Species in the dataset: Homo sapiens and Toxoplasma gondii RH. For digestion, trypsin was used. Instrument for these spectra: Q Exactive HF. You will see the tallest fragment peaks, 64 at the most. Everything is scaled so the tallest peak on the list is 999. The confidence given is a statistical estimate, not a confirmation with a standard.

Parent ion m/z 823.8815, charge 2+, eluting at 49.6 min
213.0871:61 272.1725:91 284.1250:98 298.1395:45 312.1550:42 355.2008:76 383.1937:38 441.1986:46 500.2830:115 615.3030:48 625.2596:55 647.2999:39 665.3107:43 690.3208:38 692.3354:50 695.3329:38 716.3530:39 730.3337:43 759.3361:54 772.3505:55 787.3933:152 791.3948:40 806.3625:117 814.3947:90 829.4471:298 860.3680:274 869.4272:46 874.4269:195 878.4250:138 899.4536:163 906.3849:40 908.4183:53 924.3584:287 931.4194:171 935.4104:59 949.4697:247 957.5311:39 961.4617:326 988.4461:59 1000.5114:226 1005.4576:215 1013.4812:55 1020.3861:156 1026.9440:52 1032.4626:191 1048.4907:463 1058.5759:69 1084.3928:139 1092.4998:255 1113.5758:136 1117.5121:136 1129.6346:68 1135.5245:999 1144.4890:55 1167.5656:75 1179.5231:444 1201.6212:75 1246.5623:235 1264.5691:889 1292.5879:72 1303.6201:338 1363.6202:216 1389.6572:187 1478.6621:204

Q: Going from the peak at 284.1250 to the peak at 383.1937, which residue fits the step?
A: Difference 99.0687, in line with valine (V) (residue mass 99.0684).

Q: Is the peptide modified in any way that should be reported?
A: No, there is none to report.

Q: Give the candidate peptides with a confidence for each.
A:
* APDVESSSSATDVEPR, probability 0.99

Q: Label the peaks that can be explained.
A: int. PD at 213.0871, y2+ at 272.1725, b3+ at 284.1250, int. PDV at 312.1550, a4+ at 355.2008, b4+ at 383.1937, int. PDVE at 441.1986, y4+ at 500.2830, y6+ at 716.3530, y7+ at 787.3933, b9+ at 860.3680, y8+ at 874.4269, y9+ at 961.4617, y10+ at 1048.4907, y11-H2O+ at 1117.5121, y11+ at 1135.5245, y12+ at 1264.5691, y14+ at 1478.6621

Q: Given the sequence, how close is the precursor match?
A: By calculation the m/z is 823.8788, which means an error of +3.2 ppm.

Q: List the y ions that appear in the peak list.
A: y2, y4, y6, y7, y8, y9, y10, y11, y12 and y14.

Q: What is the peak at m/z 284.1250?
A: m/z 284.1250 is identified as b3+, representing the first 3 residues (APD), charge 1+.